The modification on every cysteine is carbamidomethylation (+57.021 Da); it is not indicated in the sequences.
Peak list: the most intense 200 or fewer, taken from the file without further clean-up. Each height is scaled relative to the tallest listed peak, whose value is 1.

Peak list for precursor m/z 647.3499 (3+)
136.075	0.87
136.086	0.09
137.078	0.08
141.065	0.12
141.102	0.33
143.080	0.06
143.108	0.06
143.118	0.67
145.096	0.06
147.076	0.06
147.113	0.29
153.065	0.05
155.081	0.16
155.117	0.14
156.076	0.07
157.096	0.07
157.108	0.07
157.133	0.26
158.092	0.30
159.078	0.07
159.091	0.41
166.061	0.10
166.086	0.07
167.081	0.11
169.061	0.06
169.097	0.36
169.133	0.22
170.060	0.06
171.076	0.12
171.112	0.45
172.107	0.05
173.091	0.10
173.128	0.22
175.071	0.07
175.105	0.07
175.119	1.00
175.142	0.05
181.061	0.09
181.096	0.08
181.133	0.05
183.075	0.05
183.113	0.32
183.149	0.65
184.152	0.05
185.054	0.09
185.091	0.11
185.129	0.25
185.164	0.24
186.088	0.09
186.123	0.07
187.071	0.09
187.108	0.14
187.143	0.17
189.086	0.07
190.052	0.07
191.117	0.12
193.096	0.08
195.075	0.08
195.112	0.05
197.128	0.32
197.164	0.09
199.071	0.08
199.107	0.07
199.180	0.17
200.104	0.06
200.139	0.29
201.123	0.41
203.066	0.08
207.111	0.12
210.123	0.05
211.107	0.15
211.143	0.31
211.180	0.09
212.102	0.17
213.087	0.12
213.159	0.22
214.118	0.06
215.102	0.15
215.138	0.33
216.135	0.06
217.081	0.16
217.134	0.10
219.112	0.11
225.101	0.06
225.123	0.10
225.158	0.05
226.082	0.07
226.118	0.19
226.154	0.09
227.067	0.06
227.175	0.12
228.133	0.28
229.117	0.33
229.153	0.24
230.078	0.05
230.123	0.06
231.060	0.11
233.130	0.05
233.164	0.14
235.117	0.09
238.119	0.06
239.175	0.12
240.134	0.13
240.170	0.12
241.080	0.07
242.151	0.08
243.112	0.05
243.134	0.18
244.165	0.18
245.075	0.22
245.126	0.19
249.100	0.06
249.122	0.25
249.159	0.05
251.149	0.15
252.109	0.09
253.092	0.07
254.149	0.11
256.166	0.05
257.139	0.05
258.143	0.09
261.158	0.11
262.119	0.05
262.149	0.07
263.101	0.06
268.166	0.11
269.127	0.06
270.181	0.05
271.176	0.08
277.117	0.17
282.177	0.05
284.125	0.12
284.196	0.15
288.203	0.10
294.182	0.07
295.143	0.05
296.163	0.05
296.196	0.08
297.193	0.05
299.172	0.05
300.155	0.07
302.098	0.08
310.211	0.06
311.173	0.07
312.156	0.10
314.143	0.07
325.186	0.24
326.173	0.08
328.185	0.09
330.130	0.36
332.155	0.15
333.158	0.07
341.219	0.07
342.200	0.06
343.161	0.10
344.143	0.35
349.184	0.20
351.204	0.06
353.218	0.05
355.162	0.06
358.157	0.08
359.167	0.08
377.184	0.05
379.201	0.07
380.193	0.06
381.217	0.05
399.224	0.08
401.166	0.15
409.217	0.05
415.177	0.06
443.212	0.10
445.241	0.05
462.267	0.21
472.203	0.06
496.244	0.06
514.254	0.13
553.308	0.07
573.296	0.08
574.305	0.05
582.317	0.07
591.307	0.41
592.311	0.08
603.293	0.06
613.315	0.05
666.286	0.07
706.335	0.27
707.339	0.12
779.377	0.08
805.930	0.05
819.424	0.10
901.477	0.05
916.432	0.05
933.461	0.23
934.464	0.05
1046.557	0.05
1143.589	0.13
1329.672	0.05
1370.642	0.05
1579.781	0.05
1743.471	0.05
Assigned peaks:
| m/z | ion |
|---|---|
| 175.119 | y1+ |
| 262.149 | y2+ |
| 349.184 | y3+ |
| 462.267 | y4+ |
| 591.307 | y5+ |
| 706.335 | y6+ |
| 819.424 | y7+ |
| 933.461 | y8+ |
| 1143.589 | y10+ |
| 171.112 | b2+ |
| 284.196 | b3+ |
| 399.224 | b4+ |
| 514.254 | b5+ |
| 613.315 | b6+ |
| 157.108 | y1-H2O+ |
| 158.092 | y1-NH3+ |
| 245.126 | y2-NH3+ |
| 332.155 | y3-NH3+ |
| 445.241 | y4-NH3+ |
| 573.296 | y5-H2O+ |
| 916.432 | y8-NH3+ |
| 496.244 | b5-H2O+ |
| 143.118 | a2+ |
| 325.186 | PLN internal |
| 328.185 | VID internal |
| 330.130 | DDV internal |
| 341.219 | LNL internal |
| 343.161 | NLD internal |
| 344.143 | IDD internal |
| 358.157 | LDE internal |
| 443.212 | VIDD internal |
| 472.203 | NLDE internal |
| 333.158 | y3-NH3+ isotope |
| 592.311 | y5+ isotope |
| 707.339 | y6+ isotope |
| 934.464 | y8+ isotope |
Candidates:
  AVIDDVLAPLNLDEISSR (confidence 99%)
Mods: none | Molecular formula: C84H142N22O30 | Order taken from the database: A1-V2, L7-A8, P9-L10

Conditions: Digested with trypsin. Fragmentation mode: HCD.